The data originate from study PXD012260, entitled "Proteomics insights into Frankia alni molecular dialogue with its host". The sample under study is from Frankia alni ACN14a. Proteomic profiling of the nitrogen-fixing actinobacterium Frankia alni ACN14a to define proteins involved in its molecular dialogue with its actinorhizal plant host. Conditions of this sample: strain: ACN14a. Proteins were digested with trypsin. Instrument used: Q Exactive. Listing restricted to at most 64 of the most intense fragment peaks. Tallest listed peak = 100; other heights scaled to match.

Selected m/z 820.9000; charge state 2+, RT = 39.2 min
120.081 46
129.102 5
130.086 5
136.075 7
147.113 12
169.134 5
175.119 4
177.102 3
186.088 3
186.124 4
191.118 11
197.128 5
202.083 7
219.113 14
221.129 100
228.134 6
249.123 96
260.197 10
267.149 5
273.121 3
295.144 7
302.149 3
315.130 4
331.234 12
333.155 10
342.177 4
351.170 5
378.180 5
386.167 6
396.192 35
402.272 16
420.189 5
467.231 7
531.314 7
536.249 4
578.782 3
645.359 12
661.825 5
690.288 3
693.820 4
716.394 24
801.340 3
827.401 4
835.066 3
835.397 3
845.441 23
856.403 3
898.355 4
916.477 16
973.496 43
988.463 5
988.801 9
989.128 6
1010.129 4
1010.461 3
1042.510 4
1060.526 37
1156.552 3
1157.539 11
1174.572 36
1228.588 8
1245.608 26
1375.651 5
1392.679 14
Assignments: 120.081 = immonium F | 129.102 = y1-H2O | 130.086 = y1-NH3 | 147.113 = y1 | 186.088 = internal AN | 191.118 = internal FA-CO | 202.083 = internal NS | 219.113 = internal FA | 221.129 = a2 | 249.123 = b2 | 260.197 = y2 | 267.149 = internal FF-CO | 273.121 = internal ANS | 295.144 = internal FF | 315.130 = internal EAN | 331.234 = y3 | 333.155 = internal FAN | 378.180 = b3-H2O | 386.167 = internal AEAN | 396.192 = b3 | 402.272 = y4 | 420.189 = internal FANS | 467.231 = b4 | 531.314 = y5 | 578.782 = y12-H2O^2 | 645.359 = y6 | 716.394 = y7 | 845.441 = y8 | 916.477 = y9 | 973.496 = y10 | 1042.510 = y11-H2O | 1060.526 = y11 | 1156.552 = y12-H2O | 1157.539 = y12-NH3 | 1174.572 = y12 | 1228.588 = y13-NH3 | 1245.608 = y13 | 1375.651 = y14-NH3 | 1392.679 = y14
Putative IDs:
#1 TFFANSGAEANEAAIK, 99%
Modified residues: none; Elemental formula: C72H109N19O25; Monoisotopic mass: 1639.7842 Da; Precursor mass error: +0.8 ppm; Explained intensity: 87%; Bond coverage: 14 of 15; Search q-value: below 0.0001; Protein match: Acetylornithine aminotransferase (argD, Q0RFA9); Position in protein: 109-124; Protein's organism: Frankia alni; Precursor neutral mass: 1639.785 Da; Residues whose order the peaks leave open: T1-F2